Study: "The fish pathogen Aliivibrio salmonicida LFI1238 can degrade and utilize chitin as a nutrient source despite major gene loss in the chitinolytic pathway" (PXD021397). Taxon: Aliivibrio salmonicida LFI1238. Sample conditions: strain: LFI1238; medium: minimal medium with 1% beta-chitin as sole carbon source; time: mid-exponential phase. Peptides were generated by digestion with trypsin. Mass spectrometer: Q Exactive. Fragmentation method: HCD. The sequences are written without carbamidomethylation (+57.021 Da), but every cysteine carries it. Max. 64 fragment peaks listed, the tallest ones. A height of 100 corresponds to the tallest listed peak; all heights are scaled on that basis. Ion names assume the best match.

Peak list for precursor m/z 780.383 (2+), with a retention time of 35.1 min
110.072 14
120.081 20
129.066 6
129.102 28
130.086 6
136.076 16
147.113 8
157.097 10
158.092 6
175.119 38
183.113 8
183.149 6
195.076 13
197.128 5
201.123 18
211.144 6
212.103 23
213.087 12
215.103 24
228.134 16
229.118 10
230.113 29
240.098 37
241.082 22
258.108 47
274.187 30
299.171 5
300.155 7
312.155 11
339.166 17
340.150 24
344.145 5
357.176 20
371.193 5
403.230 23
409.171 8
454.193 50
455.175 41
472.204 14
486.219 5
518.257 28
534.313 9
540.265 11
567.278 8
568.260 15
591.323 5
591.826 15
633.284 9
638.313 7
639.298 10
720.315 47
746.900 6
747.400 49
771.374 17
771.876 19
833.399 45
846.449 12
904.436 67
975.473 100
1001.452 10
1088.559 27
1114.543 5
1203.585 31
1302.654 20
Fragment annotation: y1+ +R (175.119); y2+ +V (274.187); y3+ +E (403.230); y4+ +D (518.257); y5+ +D (633.284); y6+ +S (720.315); y7+ +L (833.399); y8+ +A (904.436); y9+ +A (975.473); y10+ +I (1088.559); y11+ +D (1203.585); y12+ +V (1302.654); b2+ +QE (258.108); b3+ +V (357.176); b4+ +D (472.204); y1-NH3+ (158.092); b2-H2O+ (240.098); b2-NH3+ (241.082); b3-H2O+ (339.166); b3-NH3+ (340.150); b4-H2O+ (454.193); b4-NH3+ (455.175); b5-H2O+ (567.278); b5-NH3+ (568.260); b6-H2O+ (638.313); b6-NH3+ (639.298); a2+ (230.113); p-H2O++ (771.374); int. LS-H2O (183.113); int. LS (201.123); int. VD (215.103); int. EV (229.118); int. DIA (300.155); int. EVD (344.145); int. DIAA (371.193); p-H2O++ isotope (771.876)
Sequences that fit: {"QEVDIAALSDDEVR": "99%"}
PTMs: none
Explained intensity: 73%
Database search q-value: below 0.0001
From protein: DNA-directed RNA polymerase subunit beta (rpoB, B6ENR3)
Position in protein: 1156-1169
Observed mass: 1558.751 Da
Residues the ladder does not order: Q1-E2